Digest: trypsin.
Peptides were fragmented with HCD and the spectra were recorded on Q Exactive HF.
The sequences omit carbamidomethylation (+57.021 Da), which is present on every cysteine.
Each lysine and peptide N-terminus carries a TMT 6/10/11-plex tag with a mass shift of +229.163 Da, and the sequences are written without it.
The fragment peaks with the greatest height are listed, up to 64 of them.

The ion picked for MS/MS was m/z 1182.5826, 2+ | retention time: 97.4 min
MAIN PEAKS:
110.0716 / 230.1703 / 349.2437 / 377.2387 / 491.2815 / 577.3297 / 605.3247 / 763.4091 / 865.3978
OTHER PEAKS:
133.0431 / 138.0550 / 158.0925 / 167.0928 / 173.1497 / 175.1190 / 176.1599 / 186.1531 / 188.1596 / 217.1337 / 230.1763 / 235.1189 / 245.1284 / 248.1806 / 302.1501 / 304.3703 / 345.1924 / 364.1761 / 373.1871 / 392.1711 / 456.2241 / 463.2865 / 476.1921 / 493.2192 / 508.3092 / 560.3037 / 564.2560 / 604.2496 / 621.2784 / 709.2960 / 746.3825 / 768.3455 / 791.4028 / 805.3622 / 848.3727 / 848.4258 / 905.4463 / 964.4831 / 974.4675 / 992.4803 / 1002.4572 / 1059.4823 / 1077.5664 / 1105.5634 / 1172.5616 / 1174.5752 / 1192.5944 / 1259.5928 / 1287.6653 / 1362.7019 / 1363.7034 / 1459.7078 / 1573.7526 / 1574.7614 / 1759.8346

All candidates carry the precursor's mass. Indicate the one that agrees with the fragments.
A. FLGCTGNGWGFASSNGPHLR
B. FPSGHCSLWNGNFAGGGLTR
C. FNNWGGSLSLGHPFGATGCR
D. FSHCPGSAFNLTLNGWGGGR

The answer is C. The counts of b and y ions that match are 2 for A, 4 for B, 24 for C and 4 for D.

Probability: 99%
Peaks accounted for: {"175.1190": "y1", "392.1711": "y3", "493.2192": "y4", "564.2560": "y5", "621.2784": "y6", "768.3455": "y7", "865.3978": "y8", "1002.4572": "y9", "1059.4823": "y10", "1172.5616": "y11", "1259.5928": "y12", "1459.7078": "y14", "1573.7526": "y16", "1759.8346": "y17", "377.2387": "b1", "491.2815": "b2", "605.3247": "b3", "791.4028": "b4", "848.4258": "b5", "905.4463": "b6", "992.4803": "b7", "1105.5634": "b8", "1192.5944": "b9", "1362.7019": "b11", "158.0925": "y1-NH3", "476.1921": "y4-NH3", "604.2496": "y6-NH3", "848.3727": "y8-NH3", "974.4675": "b7-H2O", "1174.5752": "b9-H2O", "1287.6653": "b10-H2O", "349.2437": "a1", "463.2865": "a2", "577.3297": "a3", "763.4091": "a4", "964.4831": "a7", "1077.5664": "a8", "217.1337": "internal PF-CO", "235.1189": "internal HP", "245.1284": "internal PF", "302.1501": "internal PFG", "373.1871": "internal PFGA", "110.0716": "imm H", "133.0431": "imm C(cam)", "230.1703": "intact tag", "1363.7034": "b11 isotope", "1574.7614": "y16 isotope"}